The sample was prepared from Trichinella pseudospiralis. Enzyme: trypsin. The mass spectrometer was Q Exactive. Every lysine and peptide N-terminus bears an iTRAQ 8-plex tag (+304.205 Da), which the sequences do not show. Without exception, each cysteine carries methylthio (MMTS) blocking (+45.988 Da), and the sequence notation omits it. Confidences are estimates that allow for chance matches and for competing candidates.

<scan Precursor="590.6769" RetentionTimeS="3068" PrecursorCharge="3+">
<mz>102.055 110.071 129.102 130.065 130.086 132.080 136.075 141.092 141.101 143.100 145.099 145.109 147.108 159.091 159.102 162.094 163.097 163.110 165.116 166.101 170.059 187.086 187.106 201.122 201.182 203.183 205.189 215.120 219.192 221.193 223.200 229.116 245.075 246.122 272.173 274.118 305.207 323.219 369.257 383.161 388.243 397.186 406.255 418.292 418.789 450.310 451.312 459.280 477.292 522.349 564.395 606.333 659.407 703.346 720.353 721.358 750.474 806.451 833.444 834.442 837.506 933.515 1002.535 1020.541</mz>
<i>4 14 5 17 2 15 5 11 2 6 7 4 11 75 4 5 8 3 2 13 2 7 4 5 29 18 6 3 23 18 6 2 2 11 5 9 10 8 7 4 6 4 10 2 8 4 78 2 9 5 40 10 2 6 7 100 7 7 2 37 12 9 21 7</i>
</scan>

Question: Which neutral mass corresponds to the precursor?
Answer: Using (m/z − 1.00728) × 3, the mass is 1769.009 Da.

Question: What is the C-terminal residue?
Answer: Lysine, i.e. K.

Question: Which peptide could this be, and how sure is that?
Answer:
#1 TAEDIVSWLK (confident, 99%)

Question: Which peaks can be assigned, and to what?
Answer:
* 451.312 = y1+
* 564.395 = y2+
* 750.474 = y3+
* 837.506 = y4+
* 406.255 = b1+
* 477.292 = b2+
* 606.333 = b3+
* 721.358 = b4+
* 834.442 = b5+
* 933.515 = b6+
* 1020.541 = b7+
* 459.280 = b2-H2O+
* 703.346 = b4-H2O+
* 1002.535 = b7-H2O+
* 806.451 = a5+
* 187.106 = internal-VS
* 201.122 = internal-DI-CO
* 229.116 = internal-DI
* 245.075 = internal-ED
* 246.122 = internal-SW-CO
* 274.118 = internal-SW
* 102.055 = immonium E
* 159.091 = immonium W
* 305.207 = intact tag

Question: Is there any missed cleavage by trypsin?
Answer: No site was missed.

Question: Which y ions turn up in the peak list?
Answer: y1, y2, y3 and y4.

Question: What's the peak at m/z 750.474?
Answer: The peak at m/z 750.474 belongs to y3+, i.e. the last 3 residues (WLK), charge 1+.